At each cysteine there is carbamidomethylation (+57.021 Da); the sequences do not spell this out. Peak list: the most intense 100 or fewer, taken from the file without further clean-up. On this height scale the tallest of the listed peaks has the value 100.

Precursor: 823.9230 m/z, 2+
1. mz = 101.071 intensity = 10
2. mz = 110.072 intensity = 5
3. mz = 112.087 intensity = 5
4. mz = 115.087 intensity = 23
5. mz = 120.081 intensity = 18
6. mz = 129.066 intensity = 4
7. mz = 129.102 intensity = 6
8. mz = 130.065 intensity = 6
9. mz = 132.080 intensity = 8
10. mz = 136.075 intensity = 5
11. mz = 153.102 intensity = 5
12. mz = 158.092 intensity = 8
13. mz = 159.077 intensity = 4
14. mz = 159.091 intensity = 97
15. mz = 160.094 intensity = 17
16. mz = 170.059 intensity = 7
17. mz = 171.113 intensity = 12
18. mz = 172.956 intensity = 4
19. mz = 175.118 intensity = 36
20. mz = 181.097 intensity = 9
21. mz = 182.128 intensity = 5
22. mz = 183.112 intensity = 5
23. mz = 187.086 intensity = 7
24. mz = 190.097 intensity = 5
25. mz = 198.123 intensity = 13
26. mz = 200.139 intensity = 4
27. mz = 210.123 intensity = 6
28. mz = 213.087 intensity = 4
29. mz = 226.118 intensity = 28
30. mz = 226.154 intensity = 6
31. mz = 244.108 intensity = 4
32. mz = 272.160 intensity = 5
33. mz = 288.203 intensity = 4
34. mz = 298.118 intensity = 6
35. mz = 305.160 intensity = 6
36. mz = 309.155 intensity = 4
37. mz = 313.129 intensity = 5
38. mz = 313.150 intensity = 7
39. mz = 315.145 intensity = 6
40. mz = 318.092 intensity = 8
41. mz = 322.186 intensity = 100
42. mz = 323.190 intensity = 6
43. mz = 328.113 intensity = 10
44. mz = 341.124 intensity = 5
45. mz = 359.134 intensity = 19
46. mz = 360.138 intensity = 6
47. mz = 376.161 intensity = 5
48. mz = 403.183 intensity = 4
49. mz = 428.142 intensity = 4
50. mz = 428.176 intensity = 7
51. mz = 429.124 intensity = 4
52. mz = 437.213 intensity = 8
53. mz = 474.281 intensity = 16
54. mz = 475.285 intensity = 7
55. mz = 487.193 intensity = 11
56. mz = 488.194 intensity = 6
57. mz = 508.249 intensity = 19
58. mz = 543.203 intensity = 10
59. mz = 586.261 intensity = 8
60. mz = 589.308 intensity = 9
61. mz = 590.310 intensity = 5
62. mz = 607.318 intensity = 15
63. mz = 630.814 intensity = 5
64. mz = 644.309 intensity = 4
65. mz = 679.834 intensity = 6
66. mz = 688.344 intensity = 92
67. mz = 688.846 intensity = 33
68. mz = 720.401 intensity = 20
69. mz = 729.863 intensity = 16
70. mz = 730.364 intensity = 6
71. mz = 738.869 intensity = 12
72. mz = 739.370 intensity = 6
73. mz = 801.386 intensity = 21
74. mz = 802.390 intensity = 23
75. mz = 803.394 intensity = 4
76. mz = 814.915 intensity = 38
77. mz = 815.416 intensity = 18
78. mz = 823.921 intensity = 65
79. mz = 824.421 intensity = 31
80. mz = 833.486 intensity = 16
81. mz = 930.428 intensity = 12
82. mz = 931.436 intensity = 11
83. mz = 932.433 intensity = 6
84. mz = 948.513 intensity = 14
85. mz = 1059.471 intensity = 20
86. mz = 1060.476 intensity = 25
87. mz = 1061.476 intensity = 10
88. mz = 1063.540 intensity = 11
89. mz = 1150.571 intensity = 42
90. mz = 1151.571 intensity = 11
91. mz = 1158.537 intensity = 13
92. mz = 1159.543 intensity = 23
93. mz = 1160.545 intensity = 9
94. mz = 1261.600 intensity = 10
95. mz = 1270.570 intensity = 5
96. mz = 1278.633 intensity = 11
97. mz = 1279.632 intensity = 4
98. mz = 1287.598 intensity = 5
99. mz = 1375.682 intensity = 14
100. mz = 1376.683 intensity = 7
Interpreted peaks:
  101.071 Q immonium
  112.087 R-NH3 immonium
  120.081 F immonium
  153.102 b(2)-H2O
  158.092 y(1)-NH3
  159.077 internal GT
  171.113 b(2)
  175.118 y(1)
  198.123 internal PQ-CO
  226.118 internal PQ
  272.160 b(3)
  305.160 y(2)-NH3
  313.150 internal PQS
  318.092 internal SDD
  322.186 y(2)
  323.190 y(2) M+1
  428.176 internal PQSD
  437.213 y(3)
  508.249 y(4)
  543.203 internal PQSDD
  589.308 y(5)-H2O
  590.310 y(5)-H2O M+1
  607.318 y(5)
  630.814 y(11)-H2O^2
  679.834 y(12)-NH3^2
  688.344 y(12)^2
  688.846 y(12)^2 M+1
  720.401 y(6)
  729.863 y(13)-H2O^2
  730.364 y(13)-H2O^2 M+1
  738.869 y(13)^2
  739.370 y(13)^2 M+1
  814.915 prec-H2O^2
  815.416 prec-H2O^2 M+1
  823.921 prec^2
  824.421 prec^2 M+1
  833.486 y(7)
  948.513 y(8)
  1063.540 y(9)
  1150.571 y(10)
  1151.571 y(10) M+1
  1261.600 y(11)-NH3
  1278.633 y(11)
  1279.632 y(11) M+1
  1375.682 y(12)
  1376.683 y(12) M+1
Ranking: {"LGTPQSDDILVADFR": 0.99}
Calculated mass: 1645.8312 Da
Protein's organism: Brugia malayi
Neutral mass: 1645.831 Da
Probably co-isolated: DGWQVEEPDDWLR, charge 2, m/z 822.87; its peaks: y(2) 288.203, b(3) 359.134, y(3) 474.281, b(4) 487.193, b(5) 586.261, y(6) 801.386, y(7) 930.428, y(8) 1059.471, y(9) 1158.537

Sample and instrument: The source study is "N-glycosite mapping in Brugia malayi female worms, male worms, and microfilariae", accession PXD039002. The sample material stems from Brugia malayi. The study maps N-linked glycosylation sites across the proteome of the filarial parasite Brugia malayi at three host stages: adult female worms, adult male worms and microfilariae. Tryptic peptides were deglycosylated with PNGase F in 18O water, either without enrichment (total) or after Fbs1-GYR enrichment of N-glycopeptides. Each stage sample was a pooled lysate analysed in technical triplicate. Recorded for this sample: material: whole worms; time: adult male; treatment: PNGase F deglycosylation in 18O water; extract: total tryptic peptides (no enrichment). The digestion used trypsin. Instrument: Q Exactive.